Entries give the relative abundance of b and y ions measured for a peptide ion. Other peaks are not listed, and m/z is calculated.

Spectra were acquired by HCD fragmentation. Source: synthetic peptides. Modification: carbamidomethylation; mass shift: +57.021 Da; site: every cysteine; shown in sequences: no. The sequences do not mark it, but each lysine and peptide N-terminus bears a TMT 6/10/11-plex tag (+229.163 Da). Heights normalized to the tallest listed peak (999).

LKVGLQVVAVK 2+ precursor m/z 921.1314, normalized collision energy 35
343.254 190 <b(1)>
376.276 999 <y(1)>
475.344 470 <y(2)>
485.347 40 <b(5)^2+>
546.381 649 <y(3)>
549.376 450 <b(6)^2+>
598.910 360 <b(7)^2+>
645.450 320 <y(4)>
648.444 400 <b(8)^2+>
683.963 460 <b(9)^2+>
700.512 659 <b(2)>
733.497 110 <b(10)^2+>
744.518 160 <y(5)>
750.008 230 <y(10)^2+>
799.581 320 <b(3)>
856.602 180 <b(4)>
872.577 130 <y(6)>
969.686 190 <b(5)>
985.661 60 <y(7)>
1042.682 280 <y(8)>
1097.745 390 <b(6)>
1141.751 180 <y(9)>
1196.813 320 <b(7)>
1295.881 270 <b(8)>
1366.919 190 <b(9)>
1465.987 120 <b(10)>
1499.009 30 <y(10)>

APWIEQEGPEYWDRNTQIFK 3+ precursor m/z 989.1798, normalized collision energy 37
301.207 999 <b(1)>
376.276 383 <y(1)>
398.260 85 <b(2)>
523.344 340 <y(2)>
568.343 361 <y(7)^2+>
584.339 234 <b(3)>
625.856 42 <y(8)^2+>
636.428 128 <y(3)>
697.423 191 <b(4)>
718.896 42 <y(9)^2+>
764.487 64 <y(4)>
800.428 128 <y(10)^2+>
826.466 170 <b(5)>
865.534 85 <y(5)>
913.475 85 <y(12)^2+>
941.986 298 <y(13)^2+>
954.525 85 <b(6)>
979.577 106 <y(6)>
1006.507 64 <y(14)^2+>
1070.537 85 <y(15)^2+>
1083.567 128 <b(7)>
1135.058 128 <y(16)^2+>
1140.589 85 <b(8)>
1191.600 85 <y(17)^2+>
1333.166 170 <y(19)^2+>
1366.684 42 <b(10)>
1436.785 21 <y(9)>

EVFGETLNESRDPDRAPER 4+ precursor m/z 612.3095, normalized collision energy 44
175.119 679 <y(1)>
304.162 40 <y(2)>
314.680 450 <y(5)^2+>
359.213 659 <b(1)>
372.193 60 <y(6)^2+>
401.214 250 <y(3)>
420.720 999 <y(7)^2+>
458.281 519 <b(2)>
472.251 360 <y(4)>
478.233 20 <y(8)^2+>
605.350 260 <b(3)>
628.353 40 <y(5)>
662.371 350 <b(4)>
746.386 40 <b(11)^2+>
791.414 360 <b(5)>
803.899 90 <b(12)^2+>
840.432 40 <y(7)>
892.461 160 <b(6)>
909.939 10 <b(14)^2+>
1005.545 20 <b(7)>
1119.588 30 <b(8)>
1248.631 50 <b(9)>

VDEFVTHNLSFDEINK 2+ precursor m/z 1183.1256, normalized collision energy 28
376.276 307 <y(1)>
444.266 730 <b(2)>
490.319 500 <y(2)>
573.308 384 <b(3)>
603.403 307 <y(3)>
720.377 346 <b(4)>
732.445 807 <y(4)>
819.445 999 <b(5)>
847.472 307 <y(5)>
920.493 538 <b(6)>
1019.010 384 <y(15)^2+>
1057.552 423 <b(7)>
1081.573 538 <y(7)>
1171.594 384 <b(8)>
1284.679 307 <b(9)>
1308.700 269 <y(9)>
1546.806 500 <y(11)>
1633.806 346 <b(12)>

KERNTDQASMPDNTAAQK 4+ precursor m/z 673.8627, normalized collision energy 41
252.671 30 <y(2)^2+>
288.189 30 <y(3)^2+>
376.276 769 <y(1)>
401.568 110 <b(6)^3+>
436.790 20 <b(3)^2+>
444.254 50 <b(7)^3+>
467.933 110 <b(8)^3+>
496.944 250 <b(9)^3+>
504.334 679 <y(2)>
540.624 60 <b(10)^3+>
544.335 20 <b(5)^2+>
575.371 959 <y(3)>
587.428 20 <b(1)>
601.848 709 <b(6)^2+>
611.317 60 <b(12)^3+>
646.409 370 <y(4)>
649.332 30 <b(13)^3+>
665.878 230 <b(7)^2+>
701.396 330 <b(8)^2+>
716.471 30 <b(2)>
744.912 999 <b(9)^2+>
747.456 70 <y(5)>
810.432 539 <b(10)^2+>
861.499 30 <y(6)>
916.472 270 <b(12)^2+>
973.494 140 <b(13)^2+>
1073.579 20 <y(8)>
1202.689 30 <b(6)>
1488.817 10 <b(9)>

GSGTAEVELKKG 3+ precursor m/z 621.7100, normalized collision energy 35
287.192 230 <b(1)>
374.224 210 <b(2)>
395.781 250 <y(3)^2+>
433.297 579 <y(2)>
452.323 999 <y(4)^2+>
516.845 400 <y(5)^2+>
532.293 180 <b(4)>
566.379 789 <y(6)^2+>
603.330 380 <b(5)>
630.900 180 <y(7)^2+>
666.419 150 <y(8)^2+>
715.916 490 <b(10)^2+>
716.942 140 <y(9)^2+>
732.373 839 <b(6)>
745.453 240 <y(10)^2+>
788.969 150 <y(11)^2+>
790.555 230 <y(3)>
831.441 350 <b(7)>
903.639 160 <y(4)>
960.484 460 <b(8)>
1032.682 170 <y(5)>
1073.568 110 <b(9)>

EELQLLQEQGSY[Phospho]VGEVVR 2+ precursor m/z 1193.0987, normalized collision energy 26
175.119 799 <y(1)>
274.187 270 <y(2)>
359.213 380 <b(1)>
373.256 350 <y(3)>
488.255 639 <b(2)>
559.320 430 <y(5)>
601.339 639 <b(3)>
658.388 260 <y(6)>
729.398 749 <b(4)>
842.482 999 <b(5)>
955.566 909 <b(6)>
1045.471 629 <y(9)>
1083.625 639 <b(7)>
1212.667 629 <b(8)>
1302.573 270 <y(11)>
1340.726 480 <b(9)>
1430.631 230 <y(12)>
1543.715 500 <y(13)>
1656.799 400 <y(14)>

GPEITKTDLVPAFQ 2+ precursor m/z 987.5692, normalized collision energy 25
147.076 10 <y(1)>
287.192 20 <b(1)>
294.145 60 <y(2)>
462.235 460 <y(4)>
513.287 20 <b(3)>
561.303 30 <y(5)>
593.366 20 <b(7)^2+>
626.371 20 <b(4)>
650.879 260 <b(8)^2+>
707.421 150 <b(9)^2+>
756.956 999 <b(10)^2+>
805.482 40 <b(11)^2+>
841.000 220 <b(12)^2+>
914.535 330 <b(13)^2+>
1300.751 30 <b(8)>
1413.835 20 <b(9)>
1512.904 180 <b(10)>

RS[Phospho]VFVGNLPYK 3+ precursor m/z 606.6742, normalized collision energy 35
193.639 20 <b(1)^2+>
277.138 120 <b(2)^2+>
318.700 260 <y(3)^2+>
326.673 30 <b(3)^2+>
375.242 10 <y(4)^2+>
376.276 380 <y(1)>
386.271 30 <b(1)>
400.207 130 <b(4)^2+>
449.741 150 <b(5)^2+>
478.252 80 <b(6)^2+>
535.273 609 <b(7)^2+>
539.339 330 <y(2)>
591.815 140 <b(8)^2+>
636.392 999 <y(3)>
749.476 40 <y(4)>
799.406 10 <b(4)>
863.519 20 <y(5)>
898.475 20 <b(5)>
920.540 50 <y(6)>
1019.609 20 <y(7)>
1069.539 30 <b(7)>

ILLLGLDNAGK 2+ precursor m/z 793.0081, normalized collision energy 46
343.254 999 <b(1)>
376.276 150 <y(1)>
433.297 200 <y(2)>
456.338 709 <b(2)>
504.334 90 <y(3)>
569.422 290 <b(3)>
618.377 120 <y(4)>
682.506 60 <b(4)>
733.404 40 <y(5)>
739.528 60 <b(5)>
846.488 10 <y(6)>
903.510 50 <y(7)>
967.639 20 <b(7)>
1016.594 20 <y(8)>

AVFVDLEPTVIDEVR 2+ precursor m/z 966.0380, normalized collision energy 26
175.119 270 <y(1)>
274.187 190 <y(2)>
301.207 599 <b(1)>
400.276 839 <b(2)>
403.230 629 <y(3)>
518.257 100 <y(4)>
547.344 519 <b(3)>
631.341 40 <y(5)>
646.413 470 <b(4)>
761.440 999 <b(5)>
874.524 260 <b(6)>
928.510 799 <y(8)>
1003.566 749 <b(7)>
1057.552 180 <y(9)>
1170.636 480 <y(10)>
1285.663 150 <y(11)>
1384.732 90 <y(12)>
1413.819 30 <b(11)>
1531.800 100 <y(13)>

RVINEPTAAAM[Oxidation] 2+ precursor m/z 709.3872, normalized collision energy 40
166.053 659 <y(1)>
237.090 350 <y(2)>
308.127 60 <y(3)>
386.271 130 <b(1)>
421.258 450 <b(5)^2+>
469.785 440 <b(6)^2+>
520.309 989 <b(7)^2+>
555.827 999 <b(8)^2+>
591.346 539 <b(9)^2+>
598.424 50 <b(3)>
626.864 70 <b(10)^2+>
712.467 110 <b(4)>
841.509 290 <b(5)>
1039.610 110 <b(7)>
1110.647 160 <b(8)>
1181.684 80 <b(9)>

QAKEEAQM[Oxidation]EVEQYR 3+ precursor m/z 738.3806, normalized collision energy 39
175.119 809 <y(1)>
338.182 130 <y(2)>
358.229 569 <b(1)>
393.766 220 <b(3)^2+>
429.266 190 <b(2)>
458.287 490 <b(4)^2+>
466.241 500 <y(3)>
522.808 999 <b(5)^2+>
558.327 619 <b(6)^2+>
595.283 160 <y(4)>
622.356 779 <b(7)^2+>
694.352 340 <y(5)>
695.874 100 <b(8)^2+>
760.395 180 <b(9)^2+>
809.929 40 <b(10)^2+>
823.394 190 <y(6)>
874.451 60 <b(11)^2+>
915.566 30 <b(4)>
1020.011 30 <b(13)^2+>
1044.609 50 <b(5)>
1115.646 30 <b(6)>

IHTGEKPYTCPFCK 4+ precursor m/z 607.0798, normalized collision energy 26
268.657 90 <y(2)^2+>
291.184 20 <b(3)^2+>
342.191 30 <y(3)^2+>
343.254 20 <b(1)>
375.566 70 <b(6)^3+>
376.276 290 <y(1)>
384.216 40 <b(5)^2+>
390.717 979 <y(4)^2+>
407.917 30 <b(7)^3+>
462.271 110 <b(8)^3+>
470.733 150 <y(5)^2+>
480.313 50 <b(2)>
495.954 170 <b(9)^3+>
536.306 999 <y(2)>
549.297 699 <b(10)^3+>
562.845 420 <b(6)^2+>
581.648 100 <b(11)^3+>
630.671 250 <b(12)^3+>
649.335 10 <y(12)^3+>
651.315 50 <y(8)^2+>
683.375 260 <y(3)>
684.015 40 <b(13)^3+>
692.903 140 <b(8)^2+>
743.427 320 <b(9)^2+>
767.425 20 <b(5)>
780.428 809 <y(4)>
823.442 909 <b(10)^2+>
829.944 20 <y(9)^2+>
922.976 20 <y(11)^2+>
940.458 50 <y(5)>
945.503 120 <b(12)^2+>
1041.506 30 <y(6)>
1301.622 10 <y(8)>